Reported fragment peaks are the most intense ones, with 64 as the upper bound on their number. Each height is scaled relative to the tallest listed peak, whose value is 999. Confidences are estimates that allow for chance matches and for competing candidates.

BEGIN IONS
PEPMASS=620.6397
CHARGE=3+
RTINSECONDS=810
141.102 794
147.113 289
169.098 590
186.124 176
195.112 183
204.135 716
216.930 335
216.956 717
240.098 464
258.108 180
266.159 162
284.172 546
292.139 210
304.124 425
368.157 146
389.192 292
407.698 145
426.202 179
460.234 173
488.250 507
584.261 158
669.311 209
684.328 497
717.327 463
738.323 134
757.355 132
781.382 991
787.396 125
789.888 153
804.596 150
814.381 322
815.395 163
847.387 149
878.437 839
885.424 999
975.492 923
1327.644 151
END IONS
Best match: APPGHPEAQPPPPSSEHK (99%)
Precursor mass error: +0.6 ppm | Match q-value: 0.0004 | Protein: Neurosecretory protein VGF (VGF, P86435) | Residues: 24-41 | Species: Bos taurus | Order not fixed by the main ion series: A1-P2, P3-H5, P6-A8, P13-E16
Interpreted peaks:
y1	147.113
y2	284.172
y6	684.328
y7	781.382
y8	878.437
y9	975.492
y9²⁺	488.250
b2	169.098
b5	460.234
b8	757.355
b9	885.424
y2-H2O	266.159
a2	141.102
internal PP	195.112
internal PGH	292.139
internal PPGH	389.192

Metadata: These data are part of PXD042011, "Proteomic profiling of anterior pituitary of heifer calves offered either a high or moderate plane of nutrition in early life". Taxonomy: Bos taurus. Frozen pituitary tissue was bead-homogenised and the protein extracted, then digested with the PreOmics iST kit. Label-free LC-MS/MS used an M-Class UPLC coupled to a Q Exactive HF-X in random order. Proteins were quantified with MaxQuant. Recorded for this sample: material: anterior pituitary; time: 21 weeks of age. Protease for the digest: trypsin. Ion dissociation was performed by HCD.